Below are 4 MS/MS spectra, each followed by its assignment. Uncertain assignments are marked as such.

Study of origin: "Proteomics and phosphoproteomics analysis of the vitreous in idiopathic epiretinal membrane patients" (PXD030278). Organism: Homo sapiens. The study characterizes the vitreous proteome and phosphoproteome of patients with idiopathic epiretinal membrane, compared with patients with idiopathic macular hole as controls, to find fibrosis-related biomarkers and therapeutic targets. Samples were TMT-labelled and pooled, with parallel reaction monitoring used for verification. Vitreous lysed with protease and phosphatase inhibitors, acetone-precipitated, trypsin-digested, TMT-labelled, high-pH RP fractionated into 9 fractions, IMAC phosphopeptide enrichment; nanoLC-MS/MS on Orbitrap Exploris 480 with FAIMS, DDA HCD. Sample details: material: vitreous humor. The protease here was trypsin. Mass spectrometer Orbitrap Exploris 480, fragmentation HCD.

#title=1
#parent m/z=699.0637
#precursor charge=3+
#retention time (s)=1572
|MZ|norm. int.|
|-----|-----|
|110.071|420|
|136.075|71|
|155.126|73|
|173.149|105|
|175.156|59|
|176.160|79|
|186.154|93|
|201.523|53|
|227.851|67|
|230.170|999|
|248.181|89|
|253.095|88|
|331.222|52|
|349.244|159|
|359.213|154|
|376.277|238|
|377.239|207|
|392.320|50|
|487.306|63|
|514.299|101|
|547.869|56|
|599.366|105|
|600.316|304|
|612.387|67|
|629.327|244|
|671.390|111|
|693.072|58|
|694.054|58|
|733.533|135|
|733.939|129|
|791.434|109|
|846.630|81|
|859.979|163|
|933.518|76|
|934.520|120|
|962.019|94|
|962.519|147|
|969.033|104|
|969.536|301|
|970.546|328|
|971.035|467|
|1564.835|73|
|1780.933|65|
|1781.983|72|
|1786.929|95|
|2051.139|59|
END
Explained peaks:
- 110.071: H immonium
- 230.170: tag ion
- 349.244: a1
- 376.277: y1
- 377.239: b1
- 514.299: b2
- 547.869: y5(2+)
- 612.387: y6(2+)
- 629.327: b3
- 693.072: precursor-H2O(3+)
- 733.533: y2
- 733.939: y8(2+)
- 846.630: y3
- 859.979: y10(2+)
Possible sequences:
1) (+229.16)-FHDNEETFLK(+229.16)K(+229.16) (99%)
Share of listed intensity explained: 45%; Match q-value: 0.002; Precursor neutral mass: 2094.169 Da

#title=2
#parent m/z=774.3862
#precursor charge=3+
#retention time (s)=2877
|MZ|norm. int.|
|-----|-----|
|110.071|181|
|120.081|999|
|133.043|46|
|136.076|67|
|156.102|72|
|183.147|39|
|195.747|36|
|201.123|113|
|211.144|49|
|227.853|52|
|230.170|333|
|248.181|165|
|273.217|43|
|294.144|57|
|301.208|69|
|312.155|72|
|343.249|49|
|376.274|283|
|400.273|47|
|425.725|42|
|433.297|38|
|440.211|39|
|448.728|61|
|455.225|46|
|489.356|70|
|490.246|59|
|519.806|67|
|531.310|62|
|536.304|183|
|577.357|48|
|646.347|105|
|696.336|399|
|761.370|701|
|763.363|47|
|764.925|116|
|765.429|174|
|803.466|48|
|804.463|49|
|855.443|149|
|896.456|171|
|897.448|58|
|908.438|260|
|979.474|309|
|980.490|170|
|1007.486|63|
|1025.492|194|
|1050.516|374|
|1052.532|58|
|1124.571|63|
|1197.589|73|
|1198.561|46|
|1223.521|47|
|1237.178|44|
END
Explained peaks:
- 120.081: F immonium
- 133.043: C(cam) immonium
- 230.170: tag ion
- 273.217: a1
- 301.208: b1
- 376.274: y1
- 400.273: b2
- 440.211: y4-NH3(2+)
- 448.728: y4(2+)
- 531.310: b3
- 536.304: y2
- 646.347: b4
- 696.336: y3
- 761.370: b5
- 896.456: y4
- 908.438: b6
- 979.474: b7
- 1007.486: y5-H2O
- 1025.492: y5
- 1050.516: b8
- 1124.571: y6
- 1197.589: b9
Possible sequences:
1) (+229.16)-AVMDDFAAFVEK(+72.02)C(+57.02)C(+57.02)K(+229.16) (75%)
2) anything else (25%)
Precursor neutral mass: 2320.137 Da

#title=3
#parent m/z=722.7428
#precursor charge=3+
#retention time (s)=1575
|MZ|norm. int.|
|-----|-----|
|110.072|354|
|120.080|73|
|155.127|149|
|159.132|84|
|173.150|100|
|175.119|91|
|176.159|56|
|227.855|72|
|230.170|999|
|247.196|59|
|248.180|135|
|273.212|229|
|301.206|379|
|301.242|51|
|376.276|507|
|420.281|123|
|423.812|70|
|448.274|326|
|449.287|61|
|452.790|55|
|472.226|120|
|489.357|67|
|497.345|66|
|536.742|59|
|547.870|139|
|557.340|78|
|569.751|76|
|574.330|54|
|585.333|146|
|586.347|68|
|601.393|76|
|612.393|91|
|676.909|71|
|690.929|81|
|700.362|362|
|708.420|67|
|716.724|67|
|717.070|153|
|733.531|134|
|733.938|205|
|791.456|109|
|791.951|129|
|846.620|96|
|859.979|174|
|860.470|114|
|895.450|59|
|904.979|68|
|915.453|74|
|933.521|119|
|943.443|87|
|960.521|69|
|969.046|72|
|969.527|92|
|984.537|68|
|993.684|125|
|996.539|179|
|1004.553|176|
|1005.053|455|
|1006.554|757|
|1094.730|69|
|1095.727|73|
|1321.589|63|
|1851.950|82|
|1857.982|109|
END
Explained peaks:
- 110.072: H immonium
- 120.080: F immonium
- 230.170: tag ion
- 273.212: a1
- 301.206: b1
- 376.276: y1
- 420.281: a2
- 423.812: y3(2+)
- 448.274: b2
- 472.226: b6(2+)
- 497.345: y4(2+)
- 536.742: b7(2+)
- 547.870: y5(2+)
- 557.340: a3
- 585.333: b3
- 612.393: y6(2+)
- 676.909: y7(2+)
- 700.362: b4
- 717.070: precursor-NH3(3+)
- 733.531: y2
- 733.938: y8(2+)
- 791.456: y9(2+)
- 791.951: y9(2+) M+1
- 846.620: y3
- 859.979: y10(2+)
- 915.453: a6
- 933.521: y11(2+)
- 943.443: b6
- 993.684: y4
- 1094.730: y5
- 1095.727: y5 M+1
Possible sequences:
1) (+229.16)-AFHDNEETFLK(+229.16)K(+229.16) (99%)
Share of listed intensity explained: 60%; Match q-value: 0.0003; Precursor neutral mass: 2165.207 Da

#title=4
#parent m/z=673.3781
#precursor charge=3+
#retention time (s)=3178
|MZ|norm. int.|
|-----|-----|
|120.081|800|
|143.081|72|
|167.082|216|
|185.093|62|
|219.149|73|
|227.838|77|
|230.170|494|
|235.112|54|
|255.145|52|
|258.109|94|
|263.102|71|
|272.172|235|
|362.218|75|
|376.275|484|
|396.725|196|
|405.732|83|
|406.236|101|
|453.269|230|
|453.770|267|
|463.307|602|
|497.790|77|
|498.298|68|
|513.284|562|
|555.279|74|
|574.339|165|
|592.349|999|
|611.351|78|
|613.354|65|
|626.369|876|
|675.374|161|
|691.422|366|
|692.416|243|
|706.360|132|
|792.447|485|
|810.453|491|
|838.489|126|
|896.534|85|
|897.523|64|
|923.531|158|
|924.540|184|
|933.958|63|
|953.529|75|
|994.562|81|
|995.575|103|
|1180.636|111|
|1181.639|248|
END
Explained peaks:
- 120.081: F immonium
- 143.081: int(AA)
- 167.082: int(PS-H2O)
- 185.093: int(PS)
- 230.170: tag ion
- 258.109: int(AAD)
- 263.102: int(DF)
- 376.275: y1
- 463.307: y2
- 513.284: b3
- 555.279: int(PSLAAD)
- 574.339: y3-H2O
- 592.349: y3
- 626.369: b4
- 691.422: y4
- 792.447: b6-H2O
- 810.453: b6
- 838.489: y5
- 923.531: b7
- 924.540: b7 M+1
- 994.562: b8
- 1180.636: b10
Possible sequences:
1) (+229.16)-PADLPSLAADFVESK(+229.16) (99%)
Share of listed intensity explained: 72%; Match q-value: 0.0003; Precursor neutral mass: 2017.112 Da